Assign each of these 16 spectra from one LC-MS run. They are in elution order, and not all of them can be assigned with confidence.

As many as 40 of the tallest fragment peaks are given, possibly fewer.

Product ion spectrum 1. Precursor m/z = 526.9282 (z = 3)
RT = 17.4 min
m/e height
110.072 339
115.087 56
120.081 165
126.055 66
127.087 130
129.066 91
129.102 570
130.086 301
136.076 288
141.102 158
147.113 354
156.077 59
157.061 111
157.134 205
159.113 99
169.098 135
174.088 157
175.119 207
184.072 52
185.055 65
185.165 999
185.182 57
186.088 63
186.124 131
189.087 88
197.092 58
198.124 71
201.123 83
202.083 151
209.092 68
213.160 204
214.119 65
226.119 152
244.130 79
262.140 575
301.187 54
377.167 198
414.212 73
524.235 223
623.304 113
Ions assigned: 147.113 = y1, 262.140 = y2, 377.167 = y3, 189.087 = y3^2, 524.235 = y4, 623.304 = y5, 213.160 = b2, 129.102 = y1-H2O, 130.086 = y1-NH3, 244.130 = y2-H2O, 185.165 = a2, 174.088 = internal-NS-CO, 184.072 = internal-NS-H2O, 186.124 = internal-VN-CO, 202.083 = internal-NS, 214.119 = internal-VN, 120.081 = imm. F
First choice: IVNSEGNK[+114.0317]VFDDK
Estimated probability: 0.90
Share of listed intensity explained: 62%

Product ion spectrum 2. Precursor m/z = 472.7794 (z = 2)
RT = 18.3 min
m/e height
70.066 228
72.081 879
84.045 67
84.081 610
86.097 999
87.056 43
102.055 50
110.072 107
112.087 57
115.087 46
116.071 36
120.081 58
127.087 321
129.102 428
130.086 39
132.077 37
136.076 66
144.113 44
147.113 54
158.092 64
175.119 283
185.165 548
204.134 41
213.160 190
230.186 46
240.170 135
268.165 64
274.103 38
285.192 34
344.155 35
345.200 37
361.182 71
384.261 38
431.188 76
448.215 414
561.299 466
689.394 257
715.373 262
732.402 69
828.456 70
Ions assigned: 175.119 = y1, 361.182 = y3, 448.215 = y4, 561.299 = y5, 732.402 = y6, 213.160 = b2, 384.261 = b3, 158.092 = y1-NH3, 344.155 = y3-NH3, 431.188 = y4-NH3, 715.373 = y6-NH3, 828.456 = y7-NH3, 240.170 = b4-H2O^2, 185.165 = a2, 274.103 = internal-SGE, 285.192 = internal-LK[+43.0058], 72.081 = imm. V, 84.045 = imm. E-H2O, 86.097 = imm. L/I, 102.055 = imm. E, 112.087 = imm. R-NH3
First choice: VLK[+43.0058]ISGER
Estimated probability: 0.90
Share of listed intensity explained: 65%

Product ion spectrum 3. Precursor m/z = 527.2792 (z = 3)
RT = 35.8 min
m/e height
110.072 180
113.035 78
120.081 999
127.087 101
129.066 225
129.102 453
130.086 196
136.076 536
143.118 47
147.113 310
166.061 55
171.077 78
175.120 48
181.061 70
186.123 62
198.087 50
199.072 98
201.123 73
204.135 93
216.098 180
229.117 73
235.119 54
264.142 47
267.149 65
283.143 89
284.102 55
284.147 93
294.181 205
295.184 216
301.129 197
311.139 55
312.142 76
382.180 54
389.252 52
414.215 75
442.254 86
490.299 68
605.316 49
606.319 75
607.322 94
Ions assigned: no assignments
First choice: not identified

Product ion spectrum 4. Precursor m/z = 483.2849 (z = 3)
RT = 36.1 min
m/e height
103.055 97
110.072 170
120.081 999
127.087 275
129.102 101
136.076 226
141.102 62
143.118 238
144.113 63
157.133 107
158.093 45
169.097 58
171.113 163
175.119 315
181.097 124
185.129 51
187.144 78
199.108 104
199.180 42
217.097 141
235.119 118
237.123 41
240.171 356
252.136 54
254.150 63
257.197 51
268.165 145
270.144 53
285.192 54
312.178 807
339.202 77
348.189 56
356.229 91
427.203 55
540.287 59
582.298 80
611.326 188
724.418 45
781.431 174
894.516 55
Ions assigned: 175.119 = y1, 312.178 = y2, 427.203 = y3, 540.287 = y4, 611.326 = y5, 781.431 = y7, 894.516 = y8, 285.192 = b2, 356.229 = b3, 158.093 = y1-NH3, 268.165 = b2-NH3, 339.202 = b3-NH3, 144.113 = a1, 257.197 = a2, 724.418 = prec^2, 252.136 = internal-APT-H2O, 270.144 = internal-APT, 110.072 = imm. H
First choice: K[+43.0058]LAPTIGIAIDHR
Estimated probability: 0.55
Alternatives: [+43.0058]-KLAPTIGIAIDHR [0.30]; something unlisted [0.15]

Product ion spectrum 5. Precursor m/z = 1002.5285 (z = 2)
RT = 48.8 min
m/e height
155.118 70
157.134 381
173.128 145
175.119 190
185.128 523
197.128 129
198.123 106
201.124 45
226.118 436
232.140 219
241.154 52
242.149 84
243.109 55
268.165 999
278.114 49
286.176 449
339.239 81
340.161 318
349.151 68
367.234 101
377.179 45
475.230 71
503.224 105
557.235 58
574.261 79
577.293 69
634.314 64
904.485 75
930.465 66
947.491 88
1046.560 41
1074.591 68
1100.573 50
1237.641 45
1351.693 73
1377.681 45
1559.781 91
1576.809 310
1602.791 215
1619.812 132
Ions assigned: 175.119 = y1, 377.179 = y3, 577.293 = y5, 947.491 = y8, 1046.560 = y9, 1619.812 = y14, 185.128 = b2, 286.176 = b3, 1377.681 = y12-NH3, 1602.791 = y14-NH3, 268.165 = b3-H2O, 367.234 = b4-H2O, 157.134 = a2, 173.128 = internal-TV-CO, 197.128 = internal-VP, 198.123 = internal-PQ-CO, 201.124 = internal-TV, 226.118 = internal-PQ, 242.149 = internal-AVA, 243.109 = internal-QN, 278.114 = internal-NY, 340.161 = internal-PQN, 349.151 = internal-NYA, 503.224 = internal-PQNY, 574.261 = internal-PQNYA
First choice: ALTVPQNYAVAAK[+100.0160]SLSDR
Estimated probability: 0.30
Alternatives: something unlisted [0.70]

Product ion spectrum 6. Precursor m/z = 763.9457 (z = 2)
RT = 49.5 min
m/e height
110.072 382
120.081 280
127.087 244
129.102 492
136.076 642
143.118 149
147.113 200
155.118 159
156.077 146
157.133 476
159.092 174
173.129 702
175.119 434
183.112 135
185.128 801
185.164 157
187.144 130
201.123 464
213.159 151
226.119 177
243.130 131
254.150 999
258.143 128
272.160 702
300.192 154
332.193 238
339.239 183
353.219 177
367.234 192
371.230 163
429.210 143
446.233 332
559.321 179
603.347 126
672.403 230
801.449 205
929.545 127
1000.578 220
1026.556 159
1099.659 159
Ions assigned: no assignments
First choice: no confident match

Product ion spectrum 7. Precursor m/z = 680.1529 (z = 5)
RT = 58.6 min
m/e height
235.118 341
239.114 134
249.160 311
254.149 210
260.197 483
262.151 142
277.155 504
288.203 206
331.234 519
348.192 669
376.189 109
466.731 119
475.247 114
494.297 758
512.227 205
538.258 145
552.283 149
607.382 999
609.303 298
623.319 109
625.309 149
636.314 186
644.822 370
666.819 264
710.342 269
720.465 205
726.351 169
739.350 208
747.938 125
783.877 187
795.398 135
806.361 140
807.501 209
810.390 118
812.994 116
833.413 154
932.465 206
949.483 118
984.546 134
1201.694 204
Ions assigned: no assignments
First choice: not identified

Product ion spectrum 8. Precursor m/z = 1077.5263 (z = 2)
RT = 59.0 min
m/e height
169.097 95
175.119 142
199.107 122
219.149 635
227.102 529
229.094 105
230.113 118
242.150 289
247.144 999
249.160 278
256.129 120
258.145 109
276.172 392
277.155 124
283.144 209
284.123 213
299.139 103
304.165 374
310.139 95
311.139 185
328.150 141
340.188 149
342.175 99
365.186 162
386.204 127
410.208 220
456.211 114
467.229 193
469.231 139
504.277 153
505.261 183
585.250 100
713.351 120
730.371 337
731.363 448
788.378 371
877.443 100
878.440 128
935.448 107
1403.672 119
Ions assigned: 505.261 = y4, 788.378 = y6, 935.448 = y7, 1403.672 = y11, 247.144 = b2, 410.208 = b3, 258.145 = y2-H2O, 386.204 = y3-H2O, 219.149 = a2, 229.094 = internal-GGN, 340.188 = internal-PEI, 342.175 = internal-LGGN, 469.231 = internal-PEIE, 713.351 = internal-PEIEFP
First choice: VFYLGGNPEIEFPE[+57.0215]TQEK
Estimated probability: 0.15
Alternatives: VFYLGGNPEIE[+57.0215]FPETQEK [0.10]; VFYLGGNPE[+57.0215]IEFPETQEK [0.10]; something unlisted [0.65]

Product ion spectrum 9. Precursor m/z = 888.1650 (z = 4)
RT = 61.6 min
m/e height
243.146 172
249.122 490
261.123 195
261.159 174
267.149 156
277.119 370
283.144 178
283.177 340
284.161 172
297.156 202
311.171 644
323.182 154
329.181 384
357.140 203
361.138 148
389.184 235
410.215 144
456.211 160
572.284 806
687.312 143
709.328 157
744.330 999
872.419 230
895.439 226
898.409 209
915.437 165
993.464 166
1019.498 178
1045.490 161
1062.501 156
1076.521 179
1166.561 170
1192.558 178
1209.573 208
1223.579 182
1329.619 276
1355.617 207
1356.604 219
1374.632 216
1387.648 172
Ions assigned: 572.284 = y4, 687.312 = y5, 744.330 = y6, 872.419 = y7, 1019.498 = y8, 1166.561 = y9, 1329.619 = y10, 329.181 = b3, 1192.558 = b21^2, 993.464 = b26^3, 311.171 = b3-H2O, 249.122 = internal-FE-CO, 261.159 = internal-IF, 277.119 = internal-FE, 361.138 = internal-SGTD
First choice: NTIFESGTDAAFASHK[+100.0160]TNEVYFFKGDYYAR
Estimated probability: 0.25
Alternatives: something unlisted [0.75]

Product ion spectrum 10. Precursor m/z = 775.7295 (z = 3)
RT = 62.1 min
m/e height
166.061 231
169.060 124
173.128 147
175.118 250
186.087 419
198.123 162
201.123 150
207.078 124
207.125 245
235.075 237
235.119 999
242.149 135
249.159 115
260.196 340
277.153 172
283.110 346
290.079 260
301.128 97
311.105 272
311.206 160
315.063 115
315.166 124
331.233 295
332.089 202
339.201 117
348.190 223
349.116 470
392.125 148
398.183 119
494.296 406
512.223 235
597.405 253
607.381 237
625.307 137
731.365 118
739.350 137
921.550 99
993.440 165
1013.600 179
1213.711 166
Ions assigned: 260.196 = y2, 331.233 = y3, 494.296 = y4, 607.381 = y5
First choice: NTMFVPHYN[+0.9840]LNANSIIYALK selected as M+1
Estimated probability: 0.35
Alternatives: NTMFVPHYNLN[+0.9840]ANSIIYALK selected as M+1 [0.30]; N[+0.9840]TMFVPHYNLNANSIIYALK selected as M+1 [0.20]; something unlisted [0.15]

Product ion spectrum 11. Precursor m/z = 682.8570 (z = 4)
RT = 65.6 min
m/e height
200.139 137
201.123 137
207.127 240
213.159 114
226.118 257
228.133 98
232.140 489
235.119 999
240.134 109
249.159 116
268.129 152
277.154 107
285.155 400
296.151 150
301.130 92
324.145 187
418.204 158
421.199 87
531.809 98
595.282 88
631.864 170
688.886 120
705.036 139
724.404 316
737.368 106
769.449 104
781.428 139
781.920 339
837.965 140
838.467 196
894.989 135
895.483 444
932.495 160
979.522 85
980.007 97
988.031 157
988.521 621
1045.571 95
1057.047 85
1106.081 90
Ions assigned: 232.140 = y2, 418.204 = y4, 531.809 = y9^2, 631.864 = y11^2, 688.886 = y12^2, 724.404 = y13^2, 781.428 = y14^2, 837.965 = y15^2, 895.483 = y16^2, 988.521 = y17^2, 1057.047 = y18^2, 705.036 = y18^3, 285.155 = b3, 932.495 = y8-NH3, 1045.571 = y9-NH3, 979.522 = y17-H2O^2, 980.007 = y17-NH3^2, 268.129 = b3-NH3, 200.139 = internal-IN-CO, 201.123 = internal-SL, 213.159 = internal-VI, 228.133 = internal-IN, 235.119 = internal-PH, 249.159 = internal-IY-CO, 277.154 = internal-IY, 296.151 = internal-HW-CO, 324.145 = internal-HW, 421.199 = internal-PHW, 838.467 = y15^2 isotope
First choice: NGIYAPHWN[+0.9840]INANSLLYVIRGEGR
Estimated probability: 0.55
Alternatives: NGIYAPHWNIN[+0.9840]ANSLLYVIRGEGR [0.25]; NGIYAPHWNINANSLLYVIRGEGR selected as M+1 [0.15]

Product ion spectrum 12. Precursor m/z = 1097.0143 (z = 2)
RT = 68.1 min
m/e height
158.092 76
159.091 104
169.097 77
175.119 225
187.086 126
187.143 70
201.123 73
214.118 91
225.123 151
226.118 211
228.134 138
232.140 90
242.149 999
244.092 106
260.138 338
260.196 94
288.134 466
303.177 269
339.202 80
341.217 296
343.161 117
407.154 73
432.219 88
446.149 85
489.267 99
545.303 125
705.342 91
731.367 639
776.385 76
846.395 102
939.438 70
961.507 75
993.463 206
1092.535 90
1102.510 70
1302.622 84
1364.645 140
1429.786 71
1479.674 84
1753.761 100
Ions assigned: 175.119 = y1, 232.140 = y2, 303.177 = y3, 432.219 = y4, 545.303 = y5, 731.367 = y7, 846.395 = y8, 993.463 = y9, 1092.535 = y10, 1364.645 = y13, 1479.674 = y14, 1753.761 = y16, 242.149 = b2, 341.217 = b3, 158.092 = y1-NH3, 225.123 = b2-NH3, 201.123 = internal-TV, 214.118 = internal-VN, 228.134 = internal-QV
First choice: LQVVNC[+57.0215]N[+0.9840]GNTVFDGELEAGR
Estimated probability: 0.98
Share of listed intensity explained: 61%

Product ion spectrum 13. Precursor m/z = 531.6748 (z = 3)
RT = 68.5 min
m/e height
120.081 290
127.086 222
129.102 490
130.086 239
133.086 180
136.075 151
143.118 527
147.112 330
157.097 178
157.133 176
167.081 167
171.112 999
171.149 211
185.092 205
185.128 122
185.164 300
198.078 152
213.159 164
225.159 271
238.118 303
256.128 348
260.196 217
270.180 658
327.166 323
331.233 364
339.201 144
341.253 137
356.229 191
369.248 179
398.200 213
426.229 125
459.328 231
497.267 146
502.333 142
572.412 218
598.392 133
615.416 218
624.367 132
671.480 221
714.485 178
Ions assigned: 147.112 = y1, 260.196 = y2, 331.233 = y3, 502.333 = y4, 615.416 = y5, 714.485 = y6, 171.112 = b2, 270.180 = b3, 369.248 = b4, 624.367 = b7, 129.102 = y1-H2O, 130.086 = y1-NH3, 598.392 = y5-NH3, 143.118 = a2, 341.253 = a4, 157.097 = internal-PS-CO, 157.133 = internal-AL-CO, 167.081 = internal-PS-H2O, 185.092 = internal-PS, 185.128 = internal-AL, 185.164 = internal-LV-CO, 213.159 = internal-LV, 238.118 = internal-PSA-H2O, 256.128 = internal-PSA, 327.166 = internal-PSAA, 356.229 = internal-IK[+43.0058]A, 398.200 = internal-PSAAA
First choice: VAVVPSAAALVIK[+43.0058]ALK
Estimated probability: 0.90
Share of listed intensity explained: 75%

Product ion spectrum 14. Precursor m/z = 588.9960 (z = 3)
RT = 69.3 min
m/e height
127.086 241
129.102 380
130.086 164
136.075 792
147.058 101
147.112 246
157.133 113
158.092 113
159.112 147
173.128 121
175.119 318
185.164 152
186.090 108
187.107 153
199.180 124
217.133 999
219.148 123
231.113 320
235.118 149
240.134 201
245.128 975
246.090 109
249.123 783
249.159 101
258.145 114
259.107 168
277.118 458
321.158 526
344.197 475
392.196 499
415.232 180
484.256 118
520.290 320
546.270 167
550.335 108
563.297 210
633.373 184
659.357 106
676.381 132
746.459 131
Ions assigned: 147.112 = y1, 563.297 = y4, 676.381 = y5, 277.118 = b2, 129.102 = y1-H2O, 130.086 = y1-NH3, 546.270 = y4-NH3, 659.357 = y5-NH3, 259.107 = b2-H2O, 249.123 = a2, 240.134 = internal-VAS-H2O, 258.145 = internal-VAS, 344.197 = internal-FVP, 415.232 = internal-PFVA
First choice: EFVPFVASVLIK[+57.0215]AC[+57.0215]K
Estimated probability: 0.40
Alternatives: something unlisted [0.60]

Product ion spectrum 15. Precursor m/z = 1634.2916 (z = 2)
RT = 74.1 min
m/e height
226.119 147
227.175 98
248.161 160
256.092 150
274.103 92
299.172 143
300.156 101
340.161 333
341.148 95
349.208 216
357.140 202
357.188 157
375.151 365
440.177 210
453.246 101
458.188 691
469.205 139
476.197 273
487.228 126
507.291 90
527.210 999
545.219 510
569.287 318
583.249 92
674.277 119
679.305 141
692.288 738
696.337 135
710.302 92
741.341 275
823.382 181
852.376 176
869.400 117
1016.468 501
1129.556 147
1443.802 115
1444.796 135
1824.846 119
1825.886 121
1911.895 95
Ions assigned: 248.161 = y2, 349.208 = y3, 569.287 = y5, 741.341 = y7, 869.400 = y8, 1016.468 = y9, 1129.556 = y10, 852.376 = y8-NH3, 341.148 = internal-PDQ, 469.205 = internal-PDQQ, 583.249 = internal-PDQQN
First choice: STETTSFLITKFSPDQQNLIFQGDGYTTK
Estimated probability: 0.90
Share of listed intensity explained: 25%

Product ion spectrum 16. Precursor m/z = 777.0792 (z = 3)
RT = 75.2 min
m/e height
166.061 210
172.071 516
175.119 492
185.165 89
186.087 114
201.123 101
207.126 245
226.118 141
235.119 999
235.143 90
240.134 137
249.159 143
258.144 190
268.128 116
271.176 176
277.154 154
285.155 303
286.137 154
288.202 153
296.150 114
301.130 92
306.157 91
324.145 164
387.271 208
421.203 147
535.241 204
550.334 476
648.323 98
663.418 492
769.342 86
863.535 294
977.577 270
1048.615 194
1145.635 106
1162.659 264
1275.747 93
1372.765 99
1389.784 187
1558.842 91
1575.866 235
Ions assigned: 175.119 = y1, 288.202 = y2, 387.271 = y3, 550.334 = y4, 663.418 = y5, 863.535 = y7, 977.577 = y8, 1048.615 = y9, 1162.659 = y10, 1275.747 = y11, 1389.784 = y12, 1575.866 = y13, 172.071 = b2, 285.155 = b3, 271.176 = y2-NH3, 1145.635 = y10-NH3, 1372.765 = y12-NH3, 1558.842 = y13-NH3, 268.128 = b3-NH3, 186.087 = internal-NA, 201.123 = internal-SL, 207.126 = internal-PH-CO, 235.119 = internal-PH, 249.159 = internal-IY-CO, 277.154 = internal-IY, 296.150 = internal-HW-CO, 301.130 = internal-WN, 306.157 = internal-APH, 324.145 = internal-HW, 535.241 = internal-PHWN, 648.323 = internal-PHWNI
First choice: NGIYAPHWNINANSLLYVIR selected as M+1
Estimated probability: 0.90
Share of listed intensity explained: 85%

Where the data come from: Cleaved with trypsin. The data were collected using HCD fragmentation.